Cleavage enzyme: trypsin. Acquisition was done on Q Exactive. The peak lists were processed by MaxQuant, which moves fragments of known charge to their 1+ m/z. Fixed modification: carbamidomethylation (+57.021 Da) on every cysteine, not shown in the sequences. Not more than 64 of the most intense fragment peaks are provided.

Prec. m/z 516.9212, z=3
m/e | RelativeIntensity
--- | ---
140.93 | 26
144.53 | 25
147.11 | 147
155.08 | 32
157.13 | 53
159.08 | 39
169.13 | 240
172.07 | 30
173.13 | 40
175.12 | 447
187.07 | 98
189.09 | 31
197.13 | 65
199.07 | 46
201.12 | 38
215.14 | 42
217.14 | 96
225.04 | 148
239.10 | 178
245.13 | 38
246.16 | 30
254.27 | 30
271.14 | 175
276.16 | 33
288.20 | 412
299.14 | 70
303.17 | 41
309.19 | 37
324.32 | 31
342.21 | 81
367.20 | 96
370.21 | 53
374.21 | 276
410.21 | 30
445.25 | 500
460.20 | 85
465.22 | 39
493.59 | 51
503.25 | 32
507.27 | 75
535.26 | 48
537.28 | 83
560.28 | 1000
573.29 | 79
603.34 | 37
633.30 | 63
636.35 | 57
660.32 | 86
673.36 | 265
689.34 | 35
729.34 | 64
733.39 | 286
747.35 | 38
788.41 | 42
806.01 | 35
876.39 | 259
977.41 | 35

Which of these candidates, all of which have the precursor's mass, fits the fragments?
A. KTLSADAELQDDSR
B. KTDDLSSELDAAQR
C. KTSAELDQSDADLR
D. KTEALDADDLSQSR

Option B, KTDDLSSELDAAQR.

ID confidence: secure
Identified fragments:
| m/z | ion |
|---|---|
| 159.08 | internal DA-CO |
| 173.13 | internal LS-CO |
| 175.12 | y1 |
| 187.07 | internal DA |
| 201.12 | internal LS |
| 271.14 | internal AAQ |
| 303.17 | y2 |
| 374.21 | y3 |
| 445.25 | y4 |
| 460.20 | b4 |
| 560.28 | y5 |
| 573.29 | b5 |
| 660.32 | b6 |
| 673.36 | y6 |
| 729.34 | b7-H2O |
| 747.35 | b7 |
| 876.39 | b8 |